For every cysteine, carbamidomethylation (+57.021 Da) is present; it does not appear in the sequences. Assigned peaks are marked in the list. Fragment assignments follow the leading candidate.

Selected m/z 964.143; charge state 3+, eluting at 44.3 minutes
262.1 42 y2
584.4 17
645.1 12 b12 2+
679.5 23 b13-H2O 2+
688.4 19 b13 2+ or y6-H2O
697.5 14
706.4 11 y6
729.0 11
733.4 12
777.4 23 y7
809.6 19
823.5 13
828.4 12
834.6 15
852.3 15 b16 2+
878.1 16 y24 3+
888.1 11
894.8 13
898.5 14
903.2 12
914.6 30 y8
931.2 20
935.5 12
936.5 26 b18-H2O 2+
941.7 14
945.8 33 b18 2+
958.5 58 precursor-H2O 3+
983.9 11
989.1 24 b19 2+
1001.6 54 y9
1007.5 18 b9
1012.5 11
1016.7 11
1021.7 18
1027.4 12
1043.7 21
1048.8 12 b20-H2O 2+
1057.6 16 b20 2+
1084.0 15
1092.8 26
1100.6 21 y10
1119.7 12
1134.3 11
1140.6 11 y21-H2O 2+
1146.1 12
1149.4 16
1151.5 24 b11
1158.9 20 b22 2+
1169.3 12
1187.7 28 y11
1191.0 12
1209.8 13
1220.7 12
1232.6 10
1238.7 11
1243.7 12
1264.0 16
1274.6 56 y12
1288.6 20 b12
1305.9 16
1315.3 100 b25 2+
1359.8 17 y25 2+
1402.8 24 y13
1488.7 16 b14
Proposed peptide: TASFSVREESGHSLKSSVSHAMVVDSR, almost certain
PTMs: none
Cleavages seen: 15 of 26
Species: Pogona vitticeps
Observed mass: 2889.407 Da
Residues the ladder does not order: T1-A2, F4-E9, S10-G11, S13-L14, V23-D25, S26-R27

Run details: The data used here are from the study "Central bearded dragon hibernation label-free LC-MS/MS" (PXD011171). Material from Pogona vitticeps was analysed. The digesting enzyme was trypsin. The data come from Orbitrap Fusion Lumos. Low-resolution MS/MS; allow 0.5 m/z on fragment masses.